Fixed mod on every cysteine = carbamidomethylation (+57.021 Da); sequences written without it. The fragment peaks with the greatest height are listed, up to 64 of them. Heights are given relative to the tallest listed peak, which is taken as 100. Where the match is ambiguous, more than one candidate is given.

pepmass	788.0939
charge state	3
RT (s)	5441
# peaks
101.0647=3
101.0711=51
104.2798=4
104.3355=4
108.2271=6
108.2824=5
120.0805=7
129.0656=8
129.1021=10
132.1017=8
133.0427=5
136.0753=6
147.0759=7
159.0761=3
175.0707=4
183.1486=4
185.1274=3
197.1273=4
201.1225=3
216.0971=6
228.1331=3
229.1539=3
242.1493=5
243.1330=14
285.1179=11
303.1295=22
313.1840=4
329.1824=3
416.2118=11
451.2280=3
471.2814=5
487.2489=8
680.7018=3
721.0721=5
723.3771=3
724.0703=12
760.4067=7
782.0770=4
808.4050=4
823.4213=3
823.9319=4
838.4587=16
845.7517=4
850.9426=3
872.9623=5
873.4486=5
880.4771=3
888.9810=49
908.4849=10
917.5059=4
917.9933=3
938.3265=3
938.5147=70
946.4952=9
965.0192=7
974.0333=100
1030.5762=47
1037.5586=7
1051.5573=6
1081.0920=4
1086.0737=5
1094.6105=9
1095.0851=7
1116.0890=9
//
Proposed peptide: SSQLAVTVGPGERRIGPGEPLEL
How sure: probable, 90%
PTMs: none
Formula: C102H172N30O34
Share of listed intensity explained: 74%
Cleavages seen: 10 of 22
Protein: Immunoglobulin superfamily member 8 (IGSF8, Q969P0)
Organism: Homo sapiens
Identified fragments: 101.0711 = imm. Q, 132.1017 = y1, 147.0759 = a2, 175.0707 = b2, 185.1274 = int(LA), 201.1225 = int(VT), 216.0971 = int(SQ), 242.1493 = int(QL), 243.1330 = y2-H2O, 285.1179 = b3-H2O, 303.1295 = b3, 313.1840 = int(QLA), 329.1824 = int(SQL), 416.2118 = b4, 471.2814 = y4, 487.2489 = b5, 760.4067 = y14++, 838.4587 = y16++, 880.4771 = y17-NH3++, 888.9810 = y17++, 938.5147 = y18++, 946.4952 = b19++, 965.0192 = y19-H2O++, 974.0333 = y19++, 1030.5762 = y20++, 1051.5573 = b21++, 1094.6105 = y21++, 1116.0890 = b22++

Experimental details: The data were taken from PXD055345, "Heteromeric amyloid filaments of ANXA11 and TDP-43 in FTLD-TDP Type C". Sample origin: Homo sapiens. Sample conditions: material: prefrontal cortex, sarkosyl-insoluble filament extract; clinical group: FTLD-TDP type C; extract: sarkosyl-insoluble, chymotrypsin digest; fraction: 5. Cleavage enzyme: chymotrypsin. Measured on Q Exactive Plus (HCD).